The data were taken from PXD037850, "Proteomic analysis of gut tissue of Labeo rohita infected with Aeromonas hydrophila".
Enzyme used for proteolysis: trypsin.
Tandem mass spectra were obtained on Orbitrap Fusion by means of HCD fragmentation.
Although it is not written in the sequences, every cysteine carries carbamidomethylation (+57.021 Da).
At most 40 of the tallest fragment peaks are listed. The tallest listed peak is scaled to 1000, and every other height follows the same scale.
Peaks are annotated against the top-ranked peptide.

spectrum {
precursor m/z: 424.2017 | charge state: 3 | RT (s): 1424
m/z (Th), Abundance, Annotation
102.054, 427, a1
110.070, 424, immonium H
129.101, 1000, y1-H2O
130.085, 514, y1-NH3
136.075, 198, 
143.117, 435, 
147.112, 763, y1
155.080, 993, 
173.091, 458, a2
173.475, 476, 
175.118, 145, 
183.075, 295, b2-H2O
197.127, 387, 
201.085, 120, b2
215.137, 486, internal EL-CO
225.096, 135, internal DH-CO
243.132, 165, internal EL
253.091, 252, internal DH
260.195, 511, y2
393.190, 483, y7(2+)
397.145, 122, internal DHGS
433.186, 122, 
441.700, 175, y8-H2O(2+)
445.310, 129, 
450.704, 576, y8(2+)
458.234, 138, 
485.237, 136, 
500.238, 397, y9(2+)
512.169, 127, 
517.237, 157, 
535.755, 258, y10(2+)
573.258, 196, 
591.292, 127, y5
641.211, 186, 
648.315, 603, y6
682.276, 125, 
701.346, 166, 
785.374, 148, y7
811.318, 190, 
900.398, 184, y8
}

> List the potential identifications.
1. EAAVDHGSDELK 0.99

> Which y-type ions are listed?
y1, y2, y5, y6, y7, y8, y9 and y10.